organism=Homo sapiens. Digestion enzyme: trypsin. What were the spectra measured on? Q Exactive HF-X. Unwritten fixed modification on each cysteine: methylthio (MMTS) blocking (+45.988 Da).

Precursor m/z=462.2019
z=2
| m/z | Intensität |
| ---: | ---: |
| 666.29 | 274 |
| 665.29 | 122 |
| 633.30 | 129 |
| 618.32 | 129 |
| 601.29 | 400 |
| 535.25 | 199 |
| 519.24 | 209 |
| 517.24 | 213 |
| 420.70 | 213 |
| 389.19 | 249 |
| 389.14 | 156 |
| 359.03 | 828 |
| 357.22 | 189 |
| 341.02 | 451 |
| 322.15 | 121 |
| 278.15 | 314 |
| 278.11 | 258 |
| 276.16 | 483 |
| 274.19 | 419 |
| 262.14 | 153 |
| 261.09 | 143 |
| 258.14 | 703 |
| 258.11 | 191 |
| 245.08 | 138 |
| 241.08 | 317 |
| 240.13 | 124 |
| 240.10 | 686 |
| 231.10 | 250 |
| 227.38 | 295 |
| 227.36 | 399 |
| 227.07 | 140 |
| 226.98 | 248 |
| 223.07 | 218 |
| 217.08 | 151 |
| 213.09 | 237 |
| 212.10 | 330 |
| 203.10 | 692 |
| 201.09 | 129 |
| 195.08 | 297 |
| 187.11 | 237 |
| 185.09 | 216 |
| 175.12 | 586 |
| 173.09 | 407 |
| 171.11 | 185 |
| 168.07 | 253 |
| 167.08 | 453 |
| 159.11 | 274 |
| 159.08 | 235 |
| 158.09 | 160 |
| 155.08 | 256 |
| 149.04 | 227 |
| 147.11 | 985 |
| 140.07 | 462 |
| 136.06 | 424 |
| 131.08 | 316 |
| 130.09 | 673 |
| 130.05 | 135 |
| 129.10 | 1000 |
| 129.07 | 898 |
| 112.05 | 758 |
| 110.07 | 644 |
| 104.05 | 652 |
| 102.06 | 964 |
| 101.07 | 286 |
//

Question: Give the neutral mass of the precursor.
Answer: 922.389 Da, where the mass equals 2 times (m/z − 1.00728).

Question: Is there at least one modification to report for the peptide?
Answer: None to report.

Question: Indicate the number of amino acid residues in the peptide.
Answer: The peptide has 7 residues.

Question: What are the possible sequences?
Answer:
1. EQMEQMK, 90%

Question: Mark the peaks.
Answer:
* 129.10 = y1-H2O
* 147.11 = y1
* 102.06 = a1
* 240.10 = b2-H2O
* 130.09 = y1-NH3
* 104.05 = imm M
* 241.08 = b2-NH3
* 278.15 = y2
* 101.07 = imm Q
* 666.29 = y5
* 517.24 = y4-H2O
* 535.25 = y4
* 258.11 = b2

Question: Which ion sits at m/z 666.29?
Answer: m/z 666.29: y5, the last 5 residues (MEQMK), charge 1+.

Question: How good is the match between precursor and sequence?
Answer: The calculated m/z is 462.2017, so the error is +0.4 ppm.

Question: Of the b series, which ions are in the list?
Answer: b2.

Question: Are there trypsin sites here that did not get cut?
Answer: There are none.